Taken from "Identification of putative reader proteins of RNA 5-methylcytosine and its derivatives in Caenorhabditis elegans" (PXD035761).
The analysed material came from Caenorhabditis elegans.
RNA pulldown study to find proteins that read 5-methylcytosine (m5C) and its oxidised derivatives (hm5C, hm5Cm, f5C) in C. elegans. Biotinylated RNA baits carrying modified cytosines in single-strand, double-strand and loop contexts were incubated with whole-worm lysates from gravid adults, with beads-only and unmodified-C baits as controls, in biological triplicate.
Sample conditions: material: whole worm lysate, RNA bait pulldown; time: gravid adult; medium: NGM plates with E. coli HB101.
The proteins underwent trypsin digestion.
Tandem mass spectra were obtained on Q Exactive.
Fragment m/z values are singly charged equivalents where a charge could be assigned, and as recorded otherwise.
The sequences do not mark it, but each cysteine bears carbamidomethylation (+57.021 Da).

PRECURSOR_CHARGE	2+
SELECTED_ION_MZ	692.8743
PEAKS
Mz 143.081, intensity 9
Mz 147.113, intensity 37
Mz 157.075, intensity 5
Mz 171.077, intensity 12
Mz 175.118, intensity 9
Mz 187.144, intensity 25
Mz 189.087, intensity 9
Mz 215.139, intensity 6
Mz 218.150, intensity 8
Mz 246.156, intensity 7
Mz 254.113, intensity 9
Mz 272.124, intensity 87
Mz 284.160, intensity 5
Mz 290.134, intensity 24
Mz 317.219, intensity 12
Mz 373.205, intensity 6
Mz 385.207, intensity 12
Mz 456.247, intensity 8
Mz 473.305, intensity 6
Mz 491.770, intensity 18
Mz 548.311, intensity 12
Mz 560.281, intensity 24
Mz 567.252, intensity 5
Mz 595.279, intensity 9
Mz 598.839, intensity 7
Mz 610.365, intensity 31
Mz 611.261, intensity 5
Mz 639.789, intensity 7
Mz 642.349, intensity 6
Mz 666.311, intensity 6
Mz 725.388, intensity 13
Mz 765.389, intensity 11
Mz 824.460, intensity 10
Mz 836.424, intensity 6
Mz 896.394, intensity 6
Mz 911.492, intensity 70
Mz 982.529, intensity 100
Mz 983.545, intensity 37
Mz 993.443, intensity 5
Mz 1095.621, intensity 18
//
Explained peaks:
982.529: y10
272.124: b3-18
911.492: y9
147.113: y1
610.365: y6
187.144: internal TI-28
290.134: b3
1095.621: y11
491.770: y10^2+
725.388: y7
548.311: y11^2+
385.207: b4-18
317.219: y3
171.077: b2-18
824.460: y8
189.087: b2
456.247: y9^2+
218.150: y2
598.839: y12^2+
215.139: internal TI
642.349: y13^2+
473.305: y5
373.205: internal STIA
Plausible peptides:
- TSTIASVDHGVVAK: confident, 99%
Modifications: none
Calculated mass: 1383.7358 Da
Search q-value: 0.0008
Source protein: Putative H/ACA ribonucleoprotein complex subunit 4 (dkc-1, O17919)
Neutral mass: 1383.734 Da